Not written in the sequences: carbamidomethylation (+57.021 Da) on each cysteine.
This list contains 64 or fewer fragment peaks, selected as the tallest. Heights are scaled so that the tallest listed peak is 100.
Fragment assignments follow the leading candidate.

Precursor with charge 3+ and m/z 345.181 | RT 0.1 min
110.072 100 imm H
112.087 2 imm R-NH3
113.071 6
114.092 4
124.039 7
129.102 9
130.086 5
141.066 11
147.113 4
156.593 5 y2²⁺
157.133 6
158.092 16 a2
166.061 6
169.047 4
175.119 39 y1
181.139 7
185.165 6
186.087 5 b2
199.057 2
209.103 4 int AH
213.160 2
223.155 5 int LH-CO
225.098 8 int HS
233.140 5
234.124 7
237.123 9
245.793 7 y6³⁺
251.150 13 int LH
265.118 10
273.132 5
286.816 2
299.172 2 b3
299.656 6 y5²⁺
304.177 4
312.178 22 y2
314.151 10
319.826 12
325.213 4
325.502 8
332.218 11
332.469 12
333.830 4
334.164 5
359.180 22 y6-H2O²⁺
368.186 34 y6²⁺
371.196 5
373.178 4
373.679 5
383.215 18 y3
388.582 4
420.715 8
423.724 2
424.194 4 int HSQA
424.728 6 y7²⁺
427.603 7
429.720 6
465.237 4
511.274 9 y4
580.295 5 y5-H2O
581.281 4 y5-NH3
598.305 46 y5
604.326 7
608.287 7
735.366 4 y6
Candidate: NALHSQAHR
Certainty: 99%
PTMs: none
Intensity explained: 61%
Organism: Homo sapiens

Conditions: Sample species: Homo sapiens. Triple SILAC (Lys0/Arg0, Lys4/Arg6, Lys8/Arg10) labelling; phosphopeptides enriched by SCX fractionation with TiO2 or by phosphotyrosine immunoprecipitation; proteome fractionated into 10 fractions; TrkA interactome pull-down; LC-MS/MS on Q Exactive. Recorded for this sample: strain: SH-SY5Y; material: cells; genotype: tetracycline-inducible TrkA expression, induced; treatment: NGF, unstimulated control (SILAC mix); method: Q Exactive, triple SILAC labelling; extract: whole proteome, fractionated; silac time points: 0, 24, 48 h; fraction: F2. The enzyme used for digestion was trypsin. Fragmentation was carried out by HCD.